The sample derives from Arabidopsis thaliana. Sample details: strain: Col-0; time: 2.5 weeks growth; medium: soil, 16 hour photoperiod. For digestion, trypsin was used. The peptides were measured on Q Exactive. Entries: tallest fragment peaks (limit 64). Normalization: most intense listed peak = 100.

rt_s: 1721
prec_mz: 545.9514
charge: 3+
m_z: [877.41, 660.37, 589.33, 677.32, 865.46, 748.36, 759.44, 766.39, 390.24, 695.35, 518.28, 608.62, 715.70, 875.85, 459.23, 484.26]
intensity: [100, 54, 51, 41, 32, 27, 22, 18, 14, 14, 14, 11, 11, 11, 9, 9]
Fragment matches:
- b_8, 877.41
- y_7, 660.37
- y_6, 589.33
- b_6, 677.32
- b_7, 748.36
- y_8, 759.44
- y_4, 390.24
- b_4, 459.23
Call: KSQDFAAEVAAQTAAK [0.90]
Formula: C70H114N20O25
Precursor error: +3.6 ppm
Bond coverage: 7 of 15
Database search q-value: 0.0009